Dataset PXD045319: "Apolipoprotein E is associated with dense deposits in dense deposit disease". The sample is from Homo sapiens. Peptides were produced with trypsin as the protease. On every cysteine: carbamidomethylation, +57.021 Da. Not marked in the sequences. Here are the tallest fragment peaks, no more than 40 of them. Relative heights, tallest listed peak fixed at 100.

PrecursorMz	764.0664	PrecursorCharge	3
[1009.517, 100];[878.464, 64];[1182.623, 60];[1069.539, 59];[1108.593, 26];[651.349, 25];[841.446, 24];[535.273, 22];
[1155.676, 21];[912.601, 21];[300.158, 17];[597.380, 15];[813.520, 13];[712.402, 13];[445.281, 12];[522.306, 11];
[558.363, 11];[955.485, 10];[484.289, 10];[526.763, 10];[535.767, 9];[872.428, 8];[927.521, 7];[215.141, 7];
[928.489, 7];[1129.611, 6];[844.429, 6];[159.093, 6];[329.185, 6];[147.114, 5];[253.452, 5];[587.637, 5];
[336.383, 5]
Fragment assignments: 522.31 -> y4 | 651.35 -> y5 +E | 878.46 -> y7 +NL | 1009.52 -> y8 +M | 1108.59 -> y9 +V | 484.29 -> b4 | 597.38 -> b5 +L | 712.40 -> b6 +D | 841.45 -> b7 +E | 955.49 -> b8 +N | 1069.54 -> b9 +N | 535.27 -> b9^2 | 1182.62 -> b10 +L | 526.76 -> b9-NH3^2
Possible peptides: {"RVEVLDENNLVMNLEFSIR": 0.99}
Formula: C99H164N28O32S
Matched intensity: 72%
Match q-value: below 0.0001
Protein match: Secreted phosphoprotein 24 (SPP2, Q13103)
Protein's organism: Homo sapiens